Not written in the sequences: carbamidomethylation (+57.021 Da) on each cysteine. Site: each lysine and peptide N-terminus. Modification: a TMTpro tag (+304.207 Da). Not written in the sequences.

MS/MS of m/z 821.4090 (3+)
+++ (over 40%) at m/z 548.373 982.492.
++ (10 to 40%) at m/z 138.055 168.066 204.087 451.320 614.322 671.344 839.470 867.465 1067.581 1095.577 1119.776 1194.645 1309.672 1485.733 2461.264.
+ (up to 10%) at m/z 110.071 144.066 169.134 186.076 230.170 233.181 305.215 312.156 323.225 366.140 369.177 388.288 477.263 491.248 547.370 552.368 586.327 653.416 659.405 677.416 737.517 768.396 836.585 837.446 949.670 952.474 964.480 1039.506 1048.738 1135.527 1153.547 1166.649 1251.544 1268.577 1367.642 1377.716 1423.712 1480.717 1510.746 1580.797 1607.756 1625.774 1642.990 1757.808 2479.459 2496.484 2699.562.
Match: GDHGPVDIVDNSDCEPK (confidence 0.99)
Modifications: only the fixed ones | Calculated mass: 2461.2040 Da | Precursor mass error: +0.5 ppm | Bond coverage: 15 of 16 | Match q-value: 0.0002 | From protein: Inositol hexakisphosphate kinase 2 (Ip6k2, Q9R0U1) | Position in protein: 91-107 | Organism: Rattus norvegicus | Stretches of unproven order: G1-D2
What each peak is: 110.07 (immonium H) | 305.22 (whole tag) | 312.16 (internal-PVD) | 369.18 (internal-GPVD) | 451.32 (y1) | 477.26 (b2) | 548.37 (y2) | 586.33 (a3) | 614.32 (b3) | 659.41 (y3-H2O) | 671.34 (b4) | 677.42 (y3) | 768.40 (b5) | 837.45 (y4) | 839.47 (a6) | 867.47 (b6) | 952.47 (y5) | 964.48 (b7-H2O) | 982.49 (b7) | 1039.51 (y6) | 1067.58 (a8) | 1095.58 (b8) | 1153.55 (y7) | 1166.65 (a9) | 1194.65 (b9) | 1251.54 (y8-NH3) | 1268.58 (y8) | 1309.67 (b10) | 1367.64 (y9) | 1423.71 (b11) | 1480.72 (y10) | 1510.75 (b12) | 1607.76 (b13-H2O) | 1625.77 (b13)

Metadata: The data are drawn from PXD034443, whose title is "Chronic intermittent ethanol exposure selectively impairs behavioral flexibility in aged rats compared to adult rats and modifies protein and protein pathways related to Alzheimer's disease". Source species: Rattus norvegicus. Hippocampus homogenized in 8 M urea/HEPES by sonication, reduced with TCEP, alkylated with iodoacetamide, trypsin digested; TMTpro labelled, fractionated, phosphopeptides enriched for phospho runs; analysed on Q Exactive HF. Sample conditions: material: hippocampus; time: young adult (8 weeks old at start); tmt mix: ethanol gavage and water gavage rats; fraction: 9. Enzyme used for proteolysis: trypsin. Source instrument: Q Exactive HF.